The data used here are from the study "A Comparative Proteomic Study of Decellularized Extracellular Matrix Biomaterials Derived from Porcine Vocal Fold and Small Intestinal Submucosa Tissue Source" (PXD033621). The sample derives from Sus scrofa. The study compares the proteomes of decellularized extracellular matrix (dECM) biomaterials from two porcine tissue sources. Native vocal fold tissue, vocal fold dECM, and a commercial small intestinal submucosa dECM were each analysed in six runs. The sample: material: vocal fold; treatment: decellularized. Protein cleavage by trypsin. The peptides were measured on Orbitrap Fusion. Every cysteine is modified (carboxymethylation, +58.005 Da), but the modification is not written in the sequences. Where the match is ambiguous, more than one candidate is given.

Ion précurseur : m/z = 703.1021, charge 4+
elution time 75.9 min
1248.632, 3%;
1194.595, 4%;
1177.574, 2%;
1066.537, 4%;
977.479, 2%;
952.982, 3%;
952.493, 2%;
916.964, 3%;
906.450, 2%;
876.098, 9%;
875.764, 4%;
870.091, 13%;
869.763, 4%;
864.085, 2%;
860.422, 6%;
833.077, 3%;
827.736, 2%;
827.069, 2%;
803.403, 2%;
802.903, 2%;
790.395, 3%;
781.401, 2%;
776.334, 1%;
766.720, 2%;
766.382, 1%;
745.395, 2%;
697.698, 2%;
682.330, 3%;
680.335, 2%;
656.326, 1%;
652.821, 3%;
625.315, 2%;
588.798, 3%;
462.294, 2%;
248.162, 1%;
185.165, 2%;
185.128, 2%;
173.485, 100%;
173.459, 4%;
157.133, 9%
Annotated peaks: 157.133: a2 | 185.128: b2 | 248.162: y2 | 462.294: y4 | 680.335: y12-17^2+ | 745.395: y13^2+ | 766.382: y20^3+ | 766.720: y20^3+ 13C | 802.903: y14^2+ | 803.403: y14^2+ 13C | 833.077: y22^3+ | 860.422: y15^2+ | 875.764: y23^3+ | 876.098: y23^3+ 13C | 906.450: b8 | 916.964: y16^2+ | 977.479: b9 | 1248.632: y11
Best match: ALQEAHQQALDDLQAEEDKVN[Deamidated]TLTK
Assignment confidence: 90%
Mods: deamidation on N21; Share of listed intensity explained: 25%; Backbone bonds with an ion: 11 of 24; Stretches of unproven order: A1-L2, E4-A5, H6-Q8, L13-Q14, A15-N21, T22-L23, T24-K25